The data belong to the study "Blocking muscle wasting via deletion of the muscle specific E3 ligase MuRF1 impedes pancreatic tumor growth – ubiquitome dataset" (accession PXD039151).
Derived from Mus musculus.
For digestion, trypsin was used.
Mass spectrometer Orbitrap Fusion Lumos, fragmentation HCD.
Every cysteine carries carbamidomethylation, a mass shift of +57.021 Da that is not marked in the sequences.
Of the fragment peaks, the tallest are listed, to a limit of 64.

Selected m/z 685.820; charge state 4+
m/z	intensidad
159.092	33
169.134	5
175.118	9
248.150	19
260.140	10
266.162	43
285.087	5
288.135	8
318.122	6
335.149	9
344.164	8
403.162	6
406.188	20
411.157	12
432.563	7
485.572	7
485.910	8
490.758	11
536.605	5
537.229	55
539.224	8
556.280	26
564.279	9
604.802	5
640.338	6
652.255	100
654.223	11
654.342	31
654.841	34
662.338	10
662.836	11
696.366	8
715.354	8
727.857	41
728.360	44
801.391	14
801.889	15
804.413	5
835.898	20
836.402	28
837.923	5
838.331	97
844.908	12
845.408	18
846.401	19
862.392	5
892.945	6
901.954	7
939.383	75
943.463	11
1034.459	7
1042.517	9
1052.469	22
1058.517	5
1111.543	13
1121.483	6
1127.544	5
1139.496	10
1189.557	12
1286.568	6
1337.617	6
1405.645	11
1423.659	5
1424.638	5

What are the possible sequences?
HKPFVSHFMPVM[Oxidation]FSLTWDMACR (95%)

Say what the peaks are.
y5 652.26
y6 838.33
y7 939.38
y4 537.23
b12(2+) isotope 728.36
b2 266.16
b12(2+) 727.86
b11(2+) isotope 654.84
immonium W 159.09
b11(2+) 654.34
b14-NH3(2+) 836.40
b9(2+) 556.28
y8 1052.47
y3 406.19
b14-H2O(2+) 835.90
b2-H2O 248.15
b14(2+) isotope 845.41
b13(2+) isotope 801.89
b13(2+) 801.39
b9 1111.54
y6-NH3(2+) 411.16
b14(2+) 844.91
b16-NH3(2+) 943.46
b8(2+) 490.76
internal-TW-CO 260.14
y9 1139.50
y1 175.12
y2 335.15
b12(3+) isotope 485.91
internal-TW 288.14
internal-PVM[Oxidation] 344.16
internal-PFVSHF 715.35
y8-H2O 1034.46
b12(3+) 485.57
y10 1286.57
y9-H2O 1121.48
y2-NH3 318.12
b15-NH3(2+) 892.95
internal-TWD 403.16
b10(2+) 604.80

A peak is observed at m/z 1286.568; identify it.
Ion y10 is the peak at m/z 1286.568: the last 10 residues (FSLTWDMACR), charge 1+.

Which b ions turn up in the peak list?
b2, b8, b9, b10, b11, b12, b13 and b14.

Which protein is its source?
Elongation factor Tu, mitochondrial (Tufm, Q8BFR5), residues 367 to 388.